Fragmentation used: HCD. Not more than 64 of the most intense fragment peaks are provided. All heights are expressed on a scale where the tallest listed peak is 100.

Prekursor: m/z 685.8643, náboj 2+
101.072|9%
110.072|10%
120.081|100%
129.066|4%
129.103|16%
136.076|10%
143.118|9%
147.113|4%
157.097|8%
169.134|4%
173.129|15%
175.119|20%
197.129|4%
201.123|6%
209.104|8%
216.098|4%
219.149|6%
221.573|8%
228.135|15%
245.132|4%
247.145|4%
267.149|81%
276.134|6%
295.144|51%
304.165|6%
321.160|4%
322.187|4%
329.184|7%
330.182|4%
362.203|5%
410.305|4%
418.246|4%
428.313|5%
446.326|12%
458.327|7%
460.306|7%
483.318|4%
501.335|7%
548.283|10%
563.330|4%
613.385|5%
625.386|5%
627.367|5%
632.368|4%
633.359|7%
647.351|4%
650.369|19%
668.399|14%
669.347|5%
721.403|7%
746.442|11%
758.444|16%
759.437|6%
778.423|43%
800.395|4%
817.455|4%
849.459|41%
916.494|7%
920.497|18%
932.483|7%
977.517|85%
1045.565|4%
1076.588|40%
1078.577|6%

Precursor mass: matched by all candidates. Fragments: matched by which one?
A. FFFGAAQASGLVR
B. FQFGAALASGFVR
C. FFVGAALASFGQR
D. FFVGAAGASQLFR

Select D (FFVGAAGASQLFR). Matched b and y ions stand at 3 for A, 2 for B, 7 for C and 11 for D.

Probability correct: 99%
Labelled peaks: 101.072 imm Q, 120.081 imm F, 129.066 internal GA, 129.103 internal VG-CO, 157.097 internal VG, 175.119 y1, 216.098 internal SQ, 219.149 internal FV-CO, 228.135 internal VGA, 247.145 internal FV, 267.149 a2, 295.144 b2, 304.165 internal FVG, 322.187 y2, 329.184 internal SQL, 418.246 y3-NH3, 563.330 y4, 650.369 y5, 721.403 y6, 778.423 y7, 849.459 y8, 920.497 y9, 977.517 y10, 1076.588 y11